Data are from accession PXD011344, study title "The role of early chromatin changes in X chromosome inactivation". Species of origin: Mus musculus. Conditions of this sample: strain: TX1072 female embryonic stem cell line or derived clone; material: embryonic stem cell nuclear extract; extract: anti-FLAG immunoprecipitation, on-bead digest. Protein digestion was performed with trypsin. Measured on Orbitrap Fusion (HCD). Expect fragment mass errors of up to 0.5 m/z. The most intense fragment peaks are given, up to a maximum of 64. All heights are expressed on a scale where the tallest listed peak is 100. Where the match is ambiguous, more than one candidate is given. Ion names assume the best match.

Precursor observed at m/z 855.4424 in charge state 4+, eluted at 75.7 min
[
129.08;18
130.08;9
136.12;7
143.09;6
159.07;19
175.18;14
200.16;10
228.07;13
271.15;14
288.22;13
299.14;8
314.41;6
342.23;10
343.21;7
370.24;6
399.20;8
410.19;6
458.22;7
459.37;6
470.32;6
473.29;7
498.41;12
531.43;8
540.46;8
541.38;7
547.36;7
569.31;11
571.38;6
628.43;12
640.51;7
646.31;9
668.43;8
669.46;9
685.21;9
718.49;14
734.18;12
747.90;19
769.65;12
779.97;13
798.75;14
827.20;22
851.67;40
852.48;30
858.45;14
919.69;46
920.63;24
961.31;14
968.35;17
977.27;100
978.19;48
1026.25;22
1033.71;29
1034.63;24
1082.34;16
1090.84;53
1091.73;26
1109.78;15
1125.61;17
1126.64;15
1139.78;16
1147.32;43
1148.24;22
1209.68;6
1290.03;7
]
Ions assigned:
ion	m/z
y1	175.18
y2	288.22
y7	858.45
y10	1209.68
y13^2+	734.18
y14^2+	769.65
y15^2+	827.20
y17^2+	919.69
y20^2+	1090.84
y22^3+	798.75
y23^2+	1290.03
b2	143.09
b3	271.15
b4	342.23
b5	399.20
b6	498.41
b7	569.31
b8	668.43
b12	1125.61
a6	470.32
b20^2+ or y18^2+	977.27
b32^3+ or y20-H2O^2+	1082.34
b24-H2O^2+ or y21^2+	1147.32
immonium W	159.07
b12 isotope	1126.64
Candidate: AAQAGVAVGDWVLNIDGEN(+0.98)AGSLTHIEAQNKIR
Estimated probability: 40%
Competing matches: AAQAGVAVGDWVLNIDGENAGSLTHIEAQNKIR isolated at M+1 (prob. 35%); AAQAGVAVGDWVLN(+0.98)IDGENAGSLTHIEAQNKIR (prob. 10%); AAQAGVAVGDWVLNIDGENAGSLTHIEAQN(+0.98)KIR (prob. 10%)
Neutral mass: 3417.740 Da